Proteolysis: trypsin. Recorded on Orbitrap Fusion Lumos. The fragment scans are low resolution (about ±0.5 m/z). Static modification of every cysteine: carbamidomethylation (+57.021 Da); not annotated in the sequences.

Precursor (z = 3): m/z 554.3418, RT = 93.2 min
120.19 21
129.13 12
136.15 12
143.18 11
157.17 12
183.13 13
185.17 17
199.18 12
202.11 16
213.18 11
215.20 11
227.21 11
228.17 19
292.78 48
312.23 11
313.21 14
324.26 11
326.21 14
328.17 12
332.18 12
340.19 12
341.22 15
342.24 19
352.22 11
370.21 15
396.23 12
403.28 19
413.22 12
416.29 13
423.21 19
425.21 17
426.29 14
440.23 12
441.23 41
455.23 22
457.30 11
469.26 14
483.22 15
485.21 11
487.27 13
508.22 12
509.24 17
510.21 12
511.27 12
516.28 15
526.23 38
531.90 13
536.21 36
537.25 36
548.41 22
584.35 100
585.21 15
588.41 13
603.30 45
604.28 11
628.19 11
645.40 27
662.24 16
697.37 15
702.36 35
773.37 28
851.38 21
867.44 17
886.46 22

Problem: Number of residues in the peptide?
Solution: The peptide has 18 residues.

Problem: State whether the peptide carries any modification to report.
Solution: Nope.

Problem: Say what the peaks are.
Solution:
416.29 y4
487.27 y5
584.35 y6
292.78 y6 2+
697.37 y7
867.44 y9
526.23 y11 2+
228.17 b3
341.22 b4
851.38 b10
328.17 y3-NH3
469.26 y5-H2O
129.13 a2
157.17 b2 or y1-H2O
548.41 prec-H2O 3+
585.21 y6 isotope

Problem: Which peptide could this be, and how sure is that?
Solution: VGALPTAALGILPAAIGR
Probability correct: 99%

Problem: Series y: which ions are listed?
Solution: y4, y5, y6, y7, y9 and y11.

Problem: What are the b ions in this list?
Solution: b3, b4 and b10.